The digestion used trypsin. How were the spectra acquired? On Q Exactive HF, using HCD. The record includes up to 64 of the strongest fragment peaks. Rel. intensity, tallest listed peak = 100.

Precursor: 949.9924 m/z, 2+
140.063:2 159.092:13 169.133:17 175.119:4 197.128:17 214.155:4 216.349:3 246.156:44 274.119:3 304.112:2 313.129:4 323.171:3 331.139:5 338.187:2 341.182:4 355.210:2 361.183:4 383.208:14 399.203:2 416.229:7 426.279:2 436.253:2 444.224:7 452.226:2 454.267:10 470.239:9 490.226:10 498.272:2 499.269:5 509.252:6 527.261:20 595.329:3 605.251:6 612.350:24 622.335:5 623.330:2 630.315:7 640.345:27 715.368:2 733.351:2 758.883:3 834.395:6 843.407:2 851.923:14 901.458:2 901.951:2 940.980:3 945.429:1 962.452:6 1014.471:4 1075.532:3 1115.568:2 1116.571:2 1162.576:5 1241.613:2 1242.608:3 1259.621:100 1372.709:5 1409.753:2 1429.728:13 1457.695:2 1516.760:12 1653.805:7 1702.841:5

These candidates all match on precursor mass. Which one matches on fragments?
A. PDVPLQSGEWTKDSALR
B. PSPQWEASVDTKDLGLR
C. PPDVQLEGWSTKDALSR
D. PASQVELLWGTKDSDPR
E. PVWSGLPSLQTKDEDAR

Pick E, PVWSGLPSLQTKDEDAR. b and y ions matched to peaks: 3 for A, 2 for B, 2 for C, 2 for D and 27 for E.

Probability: 0.90
Peak annotations:
mz,ion
175.119,y1 +R
246.156,y2 +A
361.183,y3 +D
490.226,y4 +E
605.251,y5 +D
733.351,y6 +K
834.395,y7 +T
962.452,y8 +Q
1075.532,y9 +L
1162.576,y10 +S
1259.621,y11 +P
630.315,y11 2+
1372.709,y12 +L
1429.728,y13 +G
715.368,y13 2+
1516.760,y14 +S
758.883,y14 2+
1702.841,y15 +W
851.923,y15 2+
901.458,y16 2+ +V
197.128,b2 +PV
383.208,b3 +W
470.239,b4 +S
527.261,b5 +G
640.345,b6 +L
1409.753,b13
1653.805,b15 +ED
945.429,y8-NH3
1241.613,y11-H2O
843.407,y15-NH3 2+
452.226,b4-H2O
509.252,b5-H2O
622.335,b6-H2O
169.133,a2
355.210,a3
499.269,a5
612.350,a6
940.980,precursor-H2O 2+
274.119,internal WS
313.129,internal WSG-H2O
331.139,internal WSG
444.224,internal WSGL
159.092,immonium W
1242.608,y11-H2O isotope